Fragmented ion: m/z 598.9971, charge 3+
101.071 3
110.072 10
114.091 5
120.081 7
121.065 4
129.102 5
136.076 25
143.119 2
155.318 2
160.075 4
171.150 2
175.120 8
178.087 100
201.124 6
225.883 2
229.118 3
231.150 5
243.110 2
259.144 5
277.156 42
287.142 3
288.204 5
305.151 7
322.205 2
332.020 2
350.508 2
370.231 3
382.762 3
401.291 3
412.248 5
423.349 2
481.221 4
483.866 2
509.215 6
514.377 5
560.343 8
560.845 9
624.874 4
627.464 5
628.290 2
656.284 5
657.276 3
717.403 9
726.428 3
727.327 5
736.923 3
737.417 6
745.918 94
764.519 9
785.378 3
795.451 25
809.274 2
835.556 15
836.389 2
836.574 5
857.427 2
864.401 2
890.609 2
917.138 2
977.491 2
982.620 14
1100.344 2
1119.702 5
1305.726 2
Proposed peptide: (ac)-YVGGQEHFAHLLILR (99%)
Modifications: acetylation on the N-terminus; Calculated mass: 1793.9577 Da; Precursor mass error: +6.6 ppm; Matched intensity: 79%; Bond coverage: 13 of 14
Explained peaks:
175.12: y1
288.20: y2
401.29: y3
514.38: y4
627.46: y5
764.52: y6
382.76: y6++
835.56: y7
982.62: y8
1119.70: y9
560.34: y9++
624.87: y10++
717.40: y12++
745.92: y13++
795.45: y14++
305.15: b2
736.92: y13-H2O++
737.42: y13-NH3++
287.14: b2-H2O
178.09: a1
277.16: a2
243.11: GGQ internal
101.07: immonium Q
110.07: immonium H
120.08: immonium F
136.08: immonium Y
560.85: y9++ isotope

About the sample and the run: Species: Homo sapiens. Cleaved with trypsin. Method used for fragmentation: HCD.